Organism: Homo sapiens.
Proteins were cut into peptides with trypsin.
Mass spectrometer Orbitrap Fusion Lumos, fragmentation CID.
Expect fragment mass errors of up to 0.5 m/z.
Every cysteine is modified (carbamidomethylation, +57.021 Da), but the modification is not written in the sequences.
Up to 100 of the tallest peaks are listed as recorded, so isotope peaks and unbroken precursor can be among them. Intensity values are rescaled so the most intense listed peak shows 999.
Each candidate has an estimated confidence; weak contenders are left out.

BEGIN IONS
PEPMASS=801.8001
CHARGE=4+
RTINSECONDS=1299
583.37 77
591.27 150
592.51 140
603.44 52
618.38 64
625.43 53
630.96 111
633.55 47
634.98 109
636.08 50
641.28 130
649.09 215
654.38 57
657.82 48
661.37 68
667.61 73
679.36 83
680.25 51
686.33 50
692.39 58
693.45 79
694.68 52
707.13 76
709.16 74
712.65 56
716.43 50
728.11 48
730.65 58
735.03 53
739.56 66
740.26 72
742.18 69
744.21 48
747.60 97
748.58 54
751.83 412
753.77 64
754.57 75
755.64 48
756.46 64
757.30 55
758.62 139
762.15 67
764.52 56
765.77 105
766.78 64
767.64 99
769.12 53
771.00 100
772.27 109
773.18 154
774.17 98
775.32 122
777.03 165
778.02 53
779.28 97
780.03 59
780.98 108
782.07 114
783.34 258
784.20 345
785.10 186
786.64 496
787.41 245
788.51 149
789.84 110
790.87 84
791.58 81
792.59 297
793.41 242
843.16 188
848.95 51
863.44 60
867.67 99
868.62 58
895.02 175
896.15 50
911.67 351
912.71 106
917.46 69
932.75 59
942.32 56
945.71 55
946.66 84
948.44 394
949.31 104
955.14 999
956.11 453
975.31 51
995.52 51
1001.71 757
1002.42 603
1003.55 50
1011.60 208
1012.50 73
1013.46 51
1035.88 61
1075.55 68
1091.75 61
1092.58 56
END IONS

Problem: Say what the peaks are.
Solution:
y5	641.28
y14²⁺	911.67
y15²⁺ +S	955.14
y16²⁺ +I	1011.60
y22³⁺	948.44
y23³⁺ +C	1001.71
b5	679.36
b7 +PS	863.44

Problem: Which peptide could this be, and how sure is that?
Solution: {"TTCCRPSCCISSCCRPSCCISSCCK": "99%"}